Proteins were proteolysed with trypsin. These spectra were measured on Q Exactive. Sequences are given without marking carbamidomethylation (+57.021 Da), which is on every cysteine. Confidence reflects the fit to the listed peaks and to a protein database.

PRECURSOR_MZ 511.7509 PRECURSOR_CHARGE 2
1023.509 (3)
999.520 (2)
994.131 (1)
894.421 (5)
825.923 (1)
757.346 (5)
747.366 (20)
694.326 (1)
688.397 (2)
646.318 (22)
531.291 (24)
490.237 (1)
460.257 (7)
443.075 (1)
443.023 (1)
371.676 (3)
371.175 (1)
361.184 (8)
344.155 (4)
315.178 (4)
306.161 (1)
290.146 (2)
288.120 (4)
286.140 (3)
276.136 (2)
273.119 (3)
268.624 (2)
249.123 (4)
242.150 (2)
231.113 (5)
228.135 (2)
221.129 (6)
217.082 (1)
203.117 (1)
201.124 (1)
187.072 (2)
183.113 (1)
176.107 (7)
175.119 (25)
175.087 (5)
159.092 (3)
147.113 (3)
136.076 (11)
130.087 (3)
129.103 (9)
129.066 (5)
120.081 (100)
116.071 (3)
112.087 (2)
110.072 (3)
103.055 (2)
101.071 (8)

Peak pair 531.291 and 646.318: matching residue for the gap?
The gap amounts to 115.027; the matching residue is aspartate (D) at residue mass 115.027.

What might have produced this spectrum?
GAFTDAVADR
Confidence: 99%
Also possible: n/a

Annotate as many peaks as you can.
101.07: a2; 112.09: imm(R-NH3); 120.08: imm(F); 129.07: b2; 175.12: y1; 187.07: int(DA); 217.08: int(TD); 221.13: int(FT-CO); 231.11: int(FT-H2O); 242.15: int(AVA); 249.12: int(FT); 273.12: y2-NH3; 276.14: b3; 286.14: int(DAV); 288.12: int(TDA); 290.15: y2; 344.16: y3-NH3; 361.18: y3; 460.26: y4; 531.29: y5; 646.32: y6; 747.37: y7

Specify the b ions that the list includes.
b2 and b3.

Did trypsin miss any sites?
The peptide contains none.